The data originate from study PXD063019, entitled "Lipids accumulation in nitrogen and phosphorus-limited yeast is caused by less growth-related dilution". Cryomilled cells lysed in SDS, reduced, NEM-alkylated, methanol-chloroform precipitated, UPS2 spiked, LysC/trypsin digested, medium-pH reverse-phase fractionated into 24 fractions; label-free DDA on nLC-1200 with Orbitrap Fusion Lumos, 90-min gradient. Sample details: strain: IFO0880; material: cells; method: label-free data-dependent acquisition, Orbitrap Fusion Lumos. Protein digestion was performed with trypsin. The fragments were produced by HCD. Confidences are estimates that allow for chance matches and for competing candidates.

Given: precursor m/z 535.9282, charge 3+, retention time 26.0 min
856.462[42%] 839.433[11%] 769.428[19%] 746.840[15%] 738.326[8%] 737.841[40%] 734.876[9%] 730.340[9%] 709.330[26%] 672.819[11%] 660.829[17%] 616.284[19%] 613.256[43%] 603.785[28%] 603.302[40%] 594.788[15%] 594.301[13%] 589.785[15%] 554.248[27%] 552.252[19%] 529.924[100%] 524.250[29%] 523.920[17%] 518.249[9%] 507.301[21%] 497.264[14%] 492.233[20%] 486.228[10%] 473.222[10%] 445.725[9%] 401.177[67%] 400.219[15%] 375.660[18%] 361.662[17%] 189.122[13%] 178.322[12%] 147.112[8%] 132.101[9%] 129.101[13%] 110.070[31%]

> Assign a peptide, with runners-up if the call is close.
ERDPDHSNRVPNGL
Match confidence: 0.99
Alternative assignments: none

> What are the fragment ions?
ion	m/z
y1	132.10
y2	189.12
y4	400.22
y7	769.43
y8	856.46
y9++	497.26
y11++	603.30
b3	401.18
b5	613.26
b6++	375.66
b9++	554.25
b10++	603.79
b12++	709.33
b13++	737.84
y8-NH3	839.43
y11-H2O++	594.30
precursor-H2O+++	529.92
immonium H	110.07

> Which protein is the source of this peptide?
glutathione-specific gamma-glutamylcyclotransferase (AAT19DRAFT_11670, A0A2S9ZW84, Rhodotorula toruloides), residues 197 to 210 (shared; other genes: 1).

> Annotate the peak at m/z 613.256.
That peak, m/z 613.256, is b5: the first 5 residues (ERDPD), charge 1+.